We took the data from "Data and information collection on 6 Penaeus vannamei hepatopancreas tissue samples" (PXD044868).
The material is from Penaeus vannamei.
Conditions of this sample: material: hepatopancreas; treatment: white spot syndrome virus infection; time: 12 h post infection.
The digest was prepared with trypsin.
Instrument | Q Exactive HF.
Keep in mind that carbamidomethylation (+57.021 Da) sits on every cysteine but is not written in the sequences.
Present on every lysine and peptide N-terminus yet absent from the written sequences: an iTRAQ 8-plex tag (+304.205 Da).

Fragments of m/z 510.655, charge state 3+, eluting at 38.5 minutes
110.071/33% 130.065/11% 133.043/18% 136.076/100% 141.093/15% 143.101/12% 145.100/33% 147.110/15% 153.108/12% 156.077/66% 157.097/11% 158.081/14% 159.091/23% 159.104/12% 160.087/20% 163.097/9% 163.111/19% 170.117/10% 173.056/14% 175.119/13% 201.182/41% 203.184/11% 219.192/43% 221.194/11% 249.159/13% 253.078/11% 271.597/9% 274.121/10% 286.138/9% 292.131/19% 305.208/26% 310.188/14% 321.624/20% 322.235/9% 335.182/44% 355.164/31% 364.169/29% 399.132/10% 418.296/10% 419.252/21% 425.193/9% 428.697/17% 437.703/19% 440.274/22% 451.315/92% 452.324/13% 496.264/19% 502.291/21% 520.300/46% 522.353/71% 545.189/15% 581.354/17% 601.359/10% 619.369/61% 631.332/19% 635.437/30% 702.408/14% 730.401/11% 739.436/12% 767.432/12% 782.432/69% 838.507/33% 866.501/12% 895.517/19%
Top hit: NTVYILAK
Estimated probability: 0.99
Other possibilities: none in contention
Mods: only the fixed ones; Chemical formula: C57[13C]14H120N16[15N]2O18; Calculated mass: 1528.9438 Da; Explained intensity: 36%; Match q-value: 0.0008; Protein match: Uricase (C7M84_018753, A0A3R7QCL2); Location: 64-71; Organism: Penaeus vannamei; Observed mass: 1528.943 Da; Residues whose order the peaks leave open: none
What each peak is:
136.076  Imm-Y
451.315  y1
522.353  y2
782.432  b4
619.369  b3
520.300  b2
635.437  y3
502.291  b2-H2O
419.252  b1
895.517  b5
601.359  b3-H2O